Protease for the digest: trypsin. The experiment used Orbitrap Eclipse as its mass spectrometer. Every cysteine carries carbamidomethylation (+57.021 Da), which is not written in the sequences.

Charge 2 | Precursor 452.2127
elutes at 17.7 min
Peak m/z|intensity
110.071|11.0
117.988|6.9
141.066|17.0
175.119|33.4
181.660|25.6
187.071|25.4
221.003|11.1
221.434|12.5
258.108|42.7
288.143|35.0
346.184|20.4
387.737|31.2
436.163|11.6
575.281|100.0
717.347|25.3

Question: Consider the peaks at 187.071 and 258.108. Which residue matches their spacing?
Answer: The gap is 71.037, which matches alanine (A), residue mass 71.037.

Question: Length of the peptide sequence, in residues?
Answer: 9 residues long.

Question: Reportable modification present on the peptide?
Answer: None to report.

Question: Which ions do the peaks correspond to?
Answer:
ion	m/z
y1	175.12
y5	575.28
y5^2+	288.14
y7	717.35
b2	187.07
b3	258.11

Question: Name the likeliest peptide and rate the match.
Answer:
* ADAAPTSDR	99%

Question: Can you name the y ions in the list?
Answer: y1, y5 and y7.

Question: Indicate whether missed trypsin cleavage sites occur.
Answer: None.

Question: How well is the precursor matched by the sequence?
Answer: Expected m/z 452.2120; deviation +1.6 ppm.

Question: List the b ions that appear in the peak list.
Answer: b2 and b3.